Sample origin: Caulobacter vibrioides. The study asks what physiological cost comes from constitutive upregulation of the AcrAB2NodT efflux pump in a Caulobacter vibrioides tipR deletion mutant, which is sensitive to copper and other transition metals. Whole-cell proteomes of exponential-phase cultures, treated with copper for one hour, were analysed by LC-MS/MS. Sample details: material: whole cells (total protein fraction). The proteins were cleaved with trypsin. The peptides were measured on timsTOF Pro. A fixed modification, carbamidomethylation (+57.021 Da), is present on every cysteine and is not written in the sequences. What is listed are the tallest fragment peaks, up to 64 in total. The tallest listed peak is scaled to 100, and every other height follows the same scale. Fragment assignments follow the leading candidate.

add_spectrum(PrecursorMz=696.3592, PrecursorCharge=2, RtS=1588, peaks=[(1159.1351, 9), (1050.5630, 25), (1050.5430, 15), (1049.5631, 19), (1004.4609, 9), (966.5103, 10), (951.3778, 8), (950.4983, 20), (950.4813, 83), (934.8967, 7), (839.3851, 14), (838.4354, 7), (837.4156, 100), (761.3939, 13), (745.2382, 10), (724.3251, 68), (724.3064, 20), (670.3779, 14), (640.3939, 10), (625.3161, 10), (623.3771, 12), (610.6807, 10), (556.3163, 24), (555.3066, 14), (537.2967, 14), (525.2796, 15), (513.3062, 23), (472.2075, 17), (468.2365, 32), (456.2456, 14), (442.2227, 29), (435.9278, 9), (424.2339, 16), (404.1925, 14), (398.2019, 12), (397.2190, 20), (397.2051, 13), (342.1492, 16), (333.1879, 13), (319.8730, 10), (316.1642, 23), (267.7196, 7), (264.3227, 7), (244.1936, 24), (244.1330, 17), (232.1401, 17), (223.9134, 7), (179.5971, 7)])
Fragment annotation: y2 +GR at 232.1401, y3 +T at 333.1879, y6 +DEF at 724.3251, y7 +I at 837.4156, y8 +L at 950.4983, y9 +V at 1049.5631, y9++ at 525.2796, b5 at 442.2227, b6 +L at 555.3066, y3-NH3 at 316.1642, b6-H2O at 537.2967, y9 isotope at 1050.5630
Ranked matches:
1) GGEVVLIDEFTGR, 0.99
PTMs: none | Calculated mass: 1390.7092 Da | Explained intensity: 39% | Bonds covered: 6 of 12 | From protein: Protein translocase subunit SecA (secA, P0CAW7) | Location: 320-332